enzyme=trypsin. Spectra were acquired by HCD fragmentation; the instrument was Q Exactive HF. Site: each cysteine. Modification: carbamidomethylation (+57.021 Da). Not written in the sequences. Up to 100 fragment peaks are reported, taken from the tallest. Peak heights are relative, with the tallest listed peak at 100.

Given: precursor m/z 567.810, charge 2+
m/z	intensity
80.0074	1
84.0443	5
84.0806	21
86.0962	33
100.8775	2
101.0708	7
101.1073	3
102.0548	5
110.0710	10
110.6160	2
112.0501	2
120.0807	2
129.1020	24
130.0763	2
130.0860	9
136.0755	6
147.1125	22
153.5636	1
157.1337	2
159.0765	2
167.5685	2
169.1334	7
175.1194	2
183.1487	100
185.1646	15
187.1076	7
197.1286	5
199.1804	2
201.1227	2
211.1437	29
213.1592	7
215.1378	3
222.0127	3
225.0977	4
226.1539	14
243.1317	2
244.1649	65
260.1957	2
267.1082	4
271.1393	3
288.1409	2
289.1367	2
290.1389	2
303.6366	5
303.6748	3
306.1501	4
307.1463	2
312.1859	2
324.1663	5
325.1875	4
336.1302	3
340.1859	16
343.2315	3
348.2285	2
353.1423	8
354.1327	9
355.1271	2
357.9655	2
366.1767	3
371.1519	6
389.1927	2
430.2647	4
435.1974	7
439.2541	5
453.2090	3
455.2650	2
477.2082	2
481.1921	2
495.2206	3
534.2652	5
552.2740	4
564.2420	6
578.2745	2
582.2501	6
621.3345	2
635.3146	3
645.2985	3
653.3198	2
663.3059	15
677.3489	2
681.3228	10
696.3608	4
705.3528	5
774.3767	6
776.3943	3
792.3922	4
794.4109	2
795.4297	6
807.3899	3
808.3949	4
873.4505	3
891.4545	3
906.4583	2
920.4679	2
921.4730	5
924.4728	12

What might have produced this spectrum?
PIEVEHSVPK [almost certain]

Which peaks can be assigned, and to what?
immonium E-H2O at 84.0443; immonium K-NH3 at 84.0806; immonium L/I at 86.0962; immonium K at 101.1073; immonium E at 102.0548; immonium H at 110.0710; y1-H2O at 129.1020; y1-NH3 at 130.0860; y1 at 147.1125; VP-CO internal at 169.1334; a2 at 183.1487; SV internal at 187.1076; VP internal at 197.1286; b2 at 211.1437; IE-CO internal at 215.1378; HS internal at 225.0977; y2-H2O at 226.1539; IE internal at 243.1317; y2 at 244.1649; EH internal at 267.1082; HSV internal at 324.1663; b3 at 340.1859; y3 at 343.2315; VEH internal at 366.1767; y4 at 430.2647; b4 at 439.2541; VEHS internal at 453.2090; EVEH internal at 495.2206; y6 at 696.3608; b6 at 705.3528; b7-H2O at 774.3767; b7 at 792.3922; y7 at 795.4297; b8-H2O at 873.4505; b8 at 891.4545; y8-H2O at 906.4583; y8 at 924.4728

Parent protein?
Insulin-like growth factor 2 mRNA-binding protein 3 (IGF2BP3, O00425, Homo sapiens), residues 67 to 76.

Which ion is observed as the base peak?
That peak, m/z 183.1487, is a2: the first 2 residues (PI), charge 1+, minus CO.

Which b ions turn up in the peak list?
b2, b3, b4, b6, b7 and b8.